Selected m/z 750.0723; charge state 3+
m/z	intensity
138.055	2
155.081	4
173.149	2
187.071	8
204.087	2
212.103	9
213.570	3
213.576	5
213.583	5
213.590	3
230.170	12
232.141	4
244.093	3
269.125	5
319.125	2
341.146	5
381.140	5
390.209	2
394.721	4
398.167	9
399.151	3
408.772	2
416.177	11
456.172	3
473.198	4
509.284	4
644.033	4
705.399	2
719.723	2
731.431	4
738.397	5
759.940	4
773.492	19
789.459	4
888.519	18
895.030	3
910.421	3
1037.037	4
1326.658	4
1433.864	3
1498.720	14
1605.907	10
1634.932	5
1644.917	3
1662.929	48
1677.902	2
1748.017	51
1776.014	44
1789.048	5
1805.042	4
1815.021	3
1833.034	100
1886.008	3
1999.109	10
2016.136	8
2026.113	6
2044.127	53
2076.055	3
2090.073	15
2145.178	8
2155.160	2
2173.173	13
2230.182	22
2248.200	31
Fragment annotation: 319.13 (y3+ +NEG), 416.18 (y4+ +P), 473.20 (y5+ +G), 773.49 (b3+ +[TMT6plex]-K[TMT6plex]AD), 888.52 (b4+ +D), 509.28 (b5++ +E), 731.43 (b7++ +SK[TMT6plex]), 759.94 (b8++ +G), 1605.91 (b9+ +S), 1662.93 (b10+ +G), 1776.01 (b11+ +L), 1833.03 (b12+ +G), 2044.13 (b14+ +PN), 2173.17 (b15+ +E), 187.07 (y2-H2O+), 398.17 (y4-H2O+), 399.15 (y4-NH3+), 456.17 (y5-NH3+), 1644.92 (b10-H2O+), 1815.02 (b12-H2O+), 2026.11 (b14-H2O+), 2155.16 (b15-H2O+), 1634.93 (a10+), 1748.02 (a11+), 1805.04 (a12+), 2016.14 (a14+), 2145.18 (a15+), 2248.20 (precursor+), 155.08 (int(GP)), 212.10 (int(PN)), 244.09 (int(NE)), 269.13 (int(GPN)), 341.15 (int(PNE)), 230.17 (tag ion)
Ranking:
- [TMT6plex]-K[TMT6plex]ADDESK[TMT6plex]GSGLGPNEG - confident, 99%
Modified residues: a TMT 6/10/11-plex tag on the N-terminus, a TMT 6/10/11-plex tag on K1 and a TMT 6/10/11-plex tag on K7
Elemental formula: C86[13C]12H161N22[15N]3O34
Theoretical neutral mass: 2247.1951 Da
Intensity explained: 78%
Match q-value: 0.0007
Protein match: Protein AHNAK2 (AHNAK2, Q8IVF2)
Position in protein: 5780-5795
Precursor neutral mass: 2247.195 Da
Order not fixed by the main ion series: K1-D3, S6-K7

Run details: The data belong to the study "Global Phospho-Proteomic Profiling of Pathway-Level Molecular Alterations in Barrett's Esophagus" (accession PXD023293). The biological material was derived from Homo sapiens. Experimental condition: material: esophageal biopsy; multiplexed: Barrett's esophagus, paired adjacent normal and non-Barrett's control biopsies. Digestion protease: trypsin. The mass spectrometer was Q Exactive HF-X. The peak lists were processed by MaxQuant, which moves fragments of known charge to their 1+ m/z.